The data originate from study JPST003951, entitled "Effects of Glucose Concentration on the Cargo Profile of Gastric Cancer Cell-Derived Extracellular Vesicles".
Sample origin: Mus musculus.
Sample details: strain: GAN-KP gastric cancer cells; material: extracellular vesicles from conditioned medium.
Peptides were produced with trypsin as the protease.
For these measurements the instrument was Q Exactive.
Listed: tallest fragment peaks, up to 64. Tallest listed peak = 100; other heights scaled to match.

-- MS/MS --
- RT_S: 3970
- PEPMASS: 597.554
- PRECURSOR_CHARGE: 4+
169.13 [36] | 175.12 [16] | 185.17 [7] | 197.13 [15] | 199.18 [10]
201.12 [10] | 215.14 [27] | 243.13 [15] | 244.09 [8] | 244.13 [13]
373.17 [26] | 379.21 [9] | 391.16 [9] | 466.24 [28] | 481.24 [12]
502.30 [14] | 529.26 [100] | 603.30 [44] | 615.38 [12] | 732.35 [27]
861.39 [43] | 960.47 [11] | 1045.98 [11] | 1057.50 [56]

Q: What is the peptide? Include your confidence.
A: {"SGVEVLFNELEIPVEEHSFGR": "99%"}

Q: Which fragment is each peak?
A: y1 = 175.12; y3 = 379.21; y4 = 466.24; y5 = 603.30; y6 = 732.35; y7 = 861.39; y9 = 1057.50; y9²⁺ = 529.26; b3 = 244.13; b4 = 373.17; int(PV-CO) = 169.13; int(PV) = 197.13; int(EL-CO) = 215.14; int(EL) = 243.13; int(NE) = 244.09; int(FNE) = 391.16

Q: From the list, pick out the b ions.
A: b3 and b4.

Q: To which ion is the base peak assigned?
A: The ion at m/z 529.26 is y9²⁺, corresponding to the last 9 residues (PVEEHSFGR), charge 2+.

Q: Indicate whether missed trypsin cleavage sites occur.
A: There are none.